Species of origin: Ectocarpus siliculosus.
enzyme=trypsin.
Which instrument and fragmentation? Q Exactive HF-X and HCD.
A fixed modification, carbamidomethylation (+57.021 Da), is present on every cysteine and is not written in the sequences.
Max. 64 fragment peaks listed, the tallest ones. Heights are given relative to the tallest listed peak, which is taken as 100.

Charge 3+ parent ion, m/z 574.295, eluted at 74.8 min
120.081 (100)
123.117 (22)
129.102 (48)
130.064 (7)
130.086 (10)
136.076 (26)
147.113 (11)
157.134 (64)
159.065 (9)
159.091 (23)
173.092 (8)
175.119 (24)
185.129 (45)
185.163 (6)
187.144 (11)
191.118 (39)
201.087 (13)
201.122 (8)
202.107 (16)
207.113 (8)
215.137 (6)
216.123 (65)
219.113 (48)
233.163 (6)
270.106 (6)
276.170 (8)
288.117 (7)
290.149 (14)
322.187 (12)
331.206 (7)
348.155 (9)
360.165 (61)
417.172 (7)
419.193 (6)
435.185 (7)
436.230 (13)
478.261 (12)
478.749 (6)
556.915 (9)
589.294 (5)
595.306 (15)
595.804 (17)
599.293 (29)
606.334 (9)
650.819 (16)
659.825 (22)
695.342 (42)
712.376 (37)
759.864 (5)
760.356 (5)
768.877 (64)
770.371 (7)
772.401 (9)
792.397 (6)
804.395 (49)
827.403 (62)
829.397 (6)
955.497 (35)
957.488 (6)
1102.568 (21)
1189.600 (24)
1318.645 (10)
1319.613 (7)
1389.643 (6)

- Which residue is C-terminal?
  Arginine, symbol R.

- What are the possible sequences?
  1) IAFAESFKDIYNFR (99%)

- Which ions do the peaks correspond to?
  120.08 = imm. F, 136.08 = imm. Y, 157.13 = a2, 173.09 = int. AE-CO, 175.12 = y1, 185.13 = b2, 191.12 = int. AF-CO, 201.09 = int. AE, 219.11 = int. AF, 270.11 = int. AES-H2O, 276.17 = int. FK, 288.12 = int. AES, 290.15 = int. AFA, 322.19 = y2, 348.16 = int. FAE, 419.19 = int. AFAE, 435.19 = int. FAES, 436.23 = y3, 595.31 = y9++, 595.80 = y9++ isotope, 599.29 = y4, 650.82 = y10-H2O++, 659.83 = y10++, 695.34 = y11++, 712.38 = y5, 768.88 = y12++, 804.40 = y13++, 827.40 = y6, 955.50 = y7, 1102.57 = y8, 1189.60 = y9, 1318.65 = y10

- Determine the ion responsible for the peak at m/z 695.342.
  The ion y11++ accounts for m/z 695.342: the last 11 residues (AESFKDIYNFR), charge 2+.